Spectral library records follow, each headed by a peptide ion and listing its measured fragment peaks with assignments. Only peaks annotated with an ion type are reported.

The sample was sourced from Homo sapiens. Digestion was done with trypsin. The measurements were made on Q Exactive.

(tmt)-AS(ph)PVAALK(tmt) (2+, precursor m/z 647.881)
169.133 / 4 [internal PV-CO]
197.128 / 4 [internal PV]
230.169 / 100 [whole tag]
268.164 / 5 [internal PVA]
273.211 / 18 [a1]
301.206 / 21 [b1]
339.201 / 4 [internal PVAA]
370.227 / 72 [b2-H3PO4]
376.274 / 39 [y1]
467.281 / 6 [b3-H3PO4]
468.205 / 3 [b2]
489.358 / 19 [y2]
560.395 / 18 [y3]
566.347 / 7 [b4-H3PO4]
598.890 / 43 [precursor-H3PO4^2+]
631.432 / 21 [y4]
637.385 / 8 [b5-H3PO4]
708.421 / 10 [b6-H3PO4]
730.500 / 4 [y5]
821.509 / 4 [b7-H3PO4]
827.552 / 29 [y6]
896.572 / 6 [y7-H3PO4]
Match probability: 0.99

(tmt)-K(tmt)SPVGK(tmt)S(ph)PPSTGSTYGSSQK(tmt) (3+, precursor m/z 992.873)
230.169 / 100 [whole tag]
376.275 / 18 [y1]
504.333 / 8 [y2]
559.429 / 12 [a1]
587.428 / 28 [b1]
591.366 / 10 [y3]
642.932 / 9 [b6^2+]
674.459 / 20 [b2]
677.442 / 66 [b7-H3PO4^2+]
678.395 / 12 [y4]
735.418 / 16 [y5]
763.386 / 10 [y13^2+]
842.586 / 9 [a4]
870.581 / 8 [b4]
898.482 / 14 [y6]
960.218 / 19 [precursor-H3PO4^3+]
960.550 / 43 [precursor-H3PO4^3+ 13C]
999.531 / 11 [y7]
1244.634 / 9 [y10]
1428.716 / 8 [y12]
1525.758 / 17 [y13]
Match probability: 0.90

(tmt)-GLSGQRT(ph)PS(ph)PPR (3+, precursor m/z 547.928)
112.087 / 26 [imm R-NH3]
158.092 / 15 [y1-NH3]
175.118 / 79 [y1]
230.170 / 100 [whole tag]
254.160 / 13 [y2-H2O]
255.145 / 12 [y2-NH3]
272.171 / 17 [y2]
287.190 / 15 [b1]
351.213 / 10 [y3-H2O]
352.197 / 12 [y3-NH3]
369.224 / 47 [y3]
372.280 / 14 [a2]
400.274 / 22 [b2]
414.747 / 24 [b6^2+]
456.265 / 53 [b7-H3PO4^2+]
487.307 / 20 [b3]
504.791 / 8 [b8-H3PO4^2+]
535.297 / 58 [y5-H3PO4]
544.327 / 25 [b4]
644.393 / 13 [a5]
655.359 / 11 [b5-NH3]
672.387 / 17 [b5]
Match probability: 0.99